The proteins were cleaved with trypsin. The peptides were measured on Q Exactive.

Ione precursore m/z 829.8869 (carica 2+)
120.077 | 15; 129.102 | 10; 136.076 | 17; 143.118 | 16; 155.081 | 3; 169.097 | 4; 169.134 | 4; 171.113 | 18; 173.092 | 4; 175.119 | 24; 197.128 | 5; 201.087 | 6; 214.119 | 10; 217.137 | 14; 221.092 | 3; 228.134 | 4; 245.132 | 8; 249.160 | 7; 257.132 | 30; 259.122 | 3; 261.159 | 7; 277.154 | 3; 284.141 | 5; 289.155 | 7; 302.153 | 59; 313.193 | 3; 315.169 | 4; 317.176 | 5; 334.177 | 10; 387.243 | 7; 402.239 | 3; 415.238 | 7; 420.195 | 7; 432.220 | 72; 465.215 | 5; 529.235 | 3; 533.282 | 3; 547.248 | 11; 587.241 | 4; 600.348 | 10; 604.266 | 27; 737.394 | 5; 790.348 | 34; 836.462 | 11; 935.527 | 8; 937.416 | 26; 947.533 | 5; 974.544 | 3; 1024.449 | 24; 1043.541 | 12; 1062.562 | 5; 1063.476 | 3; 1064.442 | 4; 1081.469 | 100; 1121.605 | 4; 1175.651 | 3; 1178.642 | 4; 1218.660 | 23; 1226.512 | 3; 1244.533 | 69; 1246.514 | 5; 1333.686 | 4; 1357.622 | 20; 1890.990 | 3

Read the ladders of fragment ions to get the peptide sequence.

Precursor m/z = 829.8869, charge = 2+, neutral mass = 1657.759 Da.

Start at 19.018 (water plus a proton) and follow the y series from the C-terminus:
y1 175.119: +156.101 = R
y? 432.220: +257.101 = maybe A + W, or E + Q; order not shown
y? 547.248: +115.028 = D
y? 604.266: +57.018 = G
y? 790.348: +186.082 = W
y? 937.416: +147.068 = F
y? 1024.449: +87.033 = S
y? 1081.469: +57.020 = G
y? 1244.533: +163.064 = Y
y? 1357.622: +113.089 = L/I
What is left from the last y ion to MH+: 301.14 = a gap of unknown composition

For the b series, read from the N-terminus and start from a proton (1.007):
b2 171.113: +170.106 = maybe A + V, or G + L/I; order not shown
b3 302.153: +131.040 = M
b4 415.238: +113.085 = L/I

Together the steps give [170.106]MLYGSFWGD[257.101]R, with each open stretch written as its mass. L stands for leucine or isoleucine, which have the same mass.

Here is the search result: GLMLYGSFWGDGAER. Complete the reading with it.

170.106 Da is GL, whose residues add up to 170.106.
257.101 Da is GAE, whose residues add up to 257.101.
The peptide's calculated mass is 1657.756 Da.

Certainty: secure
Marked peaks: 1081.469 is y10 | 432.220 is y4 | 1244.533 is y11 | 302.153 is b3 | 790.348 is y7 | 604.266 is y6 | 937.416 is y8 | 175.119 is y1 | 1024.449 is y9 | 1357.622 is y12 | 171.113 is b2 | 136.076 is imm. Y | 143.118 is a2 | 217.137 is int(LM-CO) | 547.248 is y5 | 334.177 is int(LYG) | 245.132 is int(LM) | 415.238 is b4 | 387.243 is a4 | 249.160 is int(LY-CO) | 201.087 is int(AE) | 284.141 is b3-H2O | 465.215 is int(MLYG) | 1064.442 is y10-NH3 | 587.241 is y6-NH3 | 173.092 is int(AE-CO) | 1226.512 is y11-H2O | 277.154 is int(LY) | 221.092 is int(YG) | 529.235 is y5-H2O